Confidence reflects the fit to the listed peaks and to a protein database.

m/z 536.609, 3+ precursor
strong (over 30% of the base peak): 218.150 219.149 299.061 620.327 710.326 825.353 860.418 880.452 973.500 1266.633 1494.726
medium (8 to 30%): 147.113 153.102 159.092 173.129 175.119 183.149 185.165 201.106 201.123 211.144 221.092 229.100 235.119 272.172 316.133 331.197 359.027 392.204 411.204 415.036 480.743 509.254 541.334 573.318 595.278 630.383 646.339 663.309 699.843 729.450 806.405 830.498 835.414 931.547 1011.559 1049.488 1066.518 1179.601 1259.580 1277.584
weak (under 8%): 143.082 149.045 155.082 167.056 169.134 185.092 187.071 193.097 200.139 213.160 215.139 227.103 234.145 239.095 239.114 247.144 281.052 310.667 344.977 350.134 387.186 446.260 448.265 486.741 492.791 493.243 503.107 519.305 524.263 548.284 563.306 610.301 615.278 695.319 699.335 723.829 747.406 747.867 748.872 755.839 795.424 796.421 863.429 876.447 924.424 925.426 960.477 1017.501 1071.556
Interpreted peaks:
* 880.452 = y8
* 1494.726 = y14
* 218.150 = y2
* 1266.633 = y12
* 1066.518 = y10
* 147.113 = y1
* 663.309 = internal-PHAELD
* 646.339 = y6
* 316.133 = internal-PMS
* 211.144 = b2
* 201.123 = y2-NH3
* 1179.601 = y11
* 1049.488 = y10-NH3
* 183.149 = a2
* 411.204 = b4-H2O
* 392.204 = y7^2
* 863.429 = y8-NH3
* 615.278 = internal-PMSLGE
* 699.335 = y13^2
* 446.260 = y4
* 200.139 = y2-H2O
* 548.284 = internal-PHAEL
* 747.867 = y14^2
* 387.186 = internal-SLGE
Leading candidate: IPMSLGEPHAELDAK
P(correct): 99%
PTMs: none | Intensity explained: 30% | Bond coverage: 11 of 14 | Protein's organism: Mus musculus

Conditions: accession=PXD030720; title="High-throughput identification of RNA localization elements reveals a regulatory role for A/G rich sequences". The sample analysed here came from Mus musculus. Sample conditions: material: RNA pull-down eluate from differentiated neuronal cell lysate; extract: desthiobiotinylated RNA affinity purification. Peptides were produced with trypsin as the protease. The measurements were made on Q Exactive HF. Where isotope peaks gave a fragment's charge, it was converted to its singly charged m/z.